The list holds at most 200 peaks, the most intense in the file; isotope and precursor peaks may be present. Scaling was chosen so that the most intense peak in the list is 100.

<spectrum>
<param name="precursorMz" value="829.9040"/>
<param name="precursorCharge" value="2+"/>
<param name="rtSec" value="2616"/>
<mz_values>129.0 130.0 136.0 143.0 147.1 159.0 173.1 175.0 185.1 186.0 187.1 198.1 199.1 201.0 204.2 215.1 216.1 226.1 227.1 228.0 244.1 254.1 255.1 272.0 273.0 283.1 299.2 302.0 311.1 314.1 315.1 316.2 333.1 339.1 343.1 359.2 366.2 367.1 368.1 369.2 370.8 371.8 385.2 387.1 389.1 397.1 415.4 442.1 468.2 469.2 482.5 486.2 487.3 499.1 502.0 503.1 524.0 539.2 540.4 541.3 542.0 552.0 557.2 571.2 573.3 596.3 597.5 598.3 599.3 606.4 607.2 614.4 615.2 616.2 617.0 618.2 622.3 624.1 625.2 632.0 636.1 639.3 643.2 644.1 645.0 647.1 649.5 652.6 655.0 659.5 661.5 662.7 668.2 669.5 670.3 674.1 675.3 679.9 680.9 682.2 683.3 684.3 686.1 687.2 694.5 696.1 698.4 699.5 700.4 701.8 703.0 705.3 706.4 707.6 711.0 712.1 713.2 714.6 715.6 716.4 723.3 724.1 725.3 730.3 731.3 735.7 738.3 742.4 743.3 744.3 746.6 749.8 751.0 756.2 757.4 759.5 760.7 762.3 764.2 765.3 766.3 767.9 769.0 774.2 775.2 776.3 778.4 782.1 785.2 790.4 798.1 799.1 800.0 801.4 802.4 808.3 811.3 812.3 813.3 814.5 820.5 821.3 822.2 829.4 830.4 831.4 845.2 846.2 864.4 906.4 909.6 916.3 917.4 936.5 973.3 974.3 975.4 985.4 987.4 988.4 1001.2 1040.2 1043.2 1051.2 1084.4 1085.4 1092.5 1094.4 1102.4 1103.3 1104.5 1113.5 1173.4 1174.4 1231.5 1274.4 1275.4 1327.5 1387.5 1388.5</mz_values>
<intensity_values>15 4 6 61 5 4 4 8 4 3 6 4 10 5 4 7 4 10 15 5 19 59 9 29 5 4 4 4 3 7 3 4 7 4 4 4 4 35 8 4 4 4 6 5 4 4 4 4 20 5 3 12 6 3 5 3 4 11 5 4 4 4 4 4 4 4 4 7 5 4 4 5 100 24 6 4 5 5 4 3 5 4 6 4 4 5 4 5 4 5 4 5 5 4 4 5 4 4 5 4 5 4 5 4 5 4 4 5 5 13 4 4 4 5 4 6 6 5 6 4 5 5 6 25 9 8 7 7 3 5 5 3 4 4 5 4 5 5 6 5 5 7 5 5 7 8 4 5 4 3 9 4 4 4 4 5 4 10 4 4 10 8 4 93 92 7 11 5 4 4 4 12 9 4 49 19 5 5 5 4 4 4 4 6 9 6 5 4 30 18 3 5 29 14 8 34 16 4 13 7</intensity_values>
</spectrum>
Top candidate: (+57.02)-ITITAEGADDPNATGR, 65%
Identified fragments: y6 at 615.2; a1 at 143.0; b2-H2O at 254.1; y10 at 973.3; b3-H2O at 367.1; y13 at 1274.4; y11 at 1102.4; b2 at 272.0; y12 at 1173.4; y7 at 730.3; y6 13C at 616.2; b4-H2O at 468.2; a2 at 244.1; y10 13C at 974.3; y11 13C at 1103.3; y13 13C at 1275.4; y12 13C at 1174.4; y14 at 1387.5; b4 at 486.2; y9 at 916.3; b5-H2O at 539.2; y8 at 845.2; y11-H2O at 1084.4; y9 13C at 917.4; y7 13C at 731.3; y1 at 175.0; b3-H2O 13C at 368.1; y3 at 333.1; y14 13C at 1388.5; b3 at 385.2; b7-H2O at 725.3; y7-NH3 at 713.2; b4 13C at 487.3; y4-NH3 at 387.1; b4-H2O 13C at 469.2; b5-H2O 13C at 540.4; y8 13C at 846.2; b6-H2O at 668.2; b5 at 557.2

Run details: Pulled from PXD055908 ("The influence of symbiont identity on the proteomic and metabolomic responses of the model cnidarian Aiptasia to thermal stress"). The sample is from Exaiptasia diaphana. The sample: material: host tissue fraction (symbionts removed). Cleavage enzyme: trypsin. Instrument used: Orbitrap Fusion Lumos. Fragmentation used: HCD. Low-resolution MS/MS; allow 0.5 m/z on fragment masses.